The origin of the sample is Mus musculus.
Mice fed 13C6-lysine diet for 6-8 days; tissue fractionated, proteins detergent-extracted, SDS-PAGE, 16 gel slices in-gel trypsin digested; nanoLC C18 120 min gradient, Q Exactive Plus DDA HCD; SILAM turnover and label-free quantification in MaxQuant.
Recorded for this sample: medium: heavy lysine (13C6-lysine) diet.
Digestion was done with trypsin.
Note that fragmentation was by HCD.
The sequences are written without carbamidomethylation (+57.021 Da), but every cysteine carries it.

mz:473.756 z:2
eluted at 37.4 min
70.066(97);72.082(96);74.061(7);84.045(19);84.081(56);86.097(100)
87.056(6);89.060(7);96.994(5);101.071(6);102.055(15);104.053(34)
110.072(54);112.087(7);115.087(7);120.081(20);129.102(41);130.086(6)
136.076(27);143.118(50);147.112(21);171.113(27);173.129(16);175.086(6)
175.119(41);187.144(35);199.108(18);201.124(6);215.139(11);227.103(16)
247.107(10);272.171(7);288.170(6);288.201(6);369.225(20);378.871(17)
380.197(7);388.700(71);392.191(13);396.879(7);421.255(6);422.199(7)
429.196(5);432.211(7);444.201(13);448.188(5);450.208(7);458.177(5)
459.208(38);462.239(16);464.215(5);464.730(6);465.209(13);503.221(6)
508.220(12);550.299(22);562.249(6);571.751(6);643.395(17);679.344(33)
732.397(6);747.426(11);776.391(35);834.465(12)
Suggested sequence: VAPEEFVR
Match probability: 0.98
Competing matches: none
Molecular formula: C43H67N11O13
Theoretical neutral mass: 945.4920 Da
Bond coverage: 5 of 7
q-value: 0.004
Protein match: Glutamate receptor ionotropic, kainate 4 (Grik4, Q8BMF5)
Protein positions: 121-128
Organism: Mus musculus
Observed mass: 945.497 Da
Stretches of unproven order: V1-A2, F6-V7
Labelled peaks: 70.066: imm(P), 72.082: imm(V), 84.045: imm(E-H2O), 102.055: imm(E), 112.087: imm(R-NH3), 120.081: imm(F), 143.118: a2, 171.113: b2, 175.119: y1, 388.700: y6^2+, 421.255: y3, 550.299: y4, 679.344: y5, 776.391: y6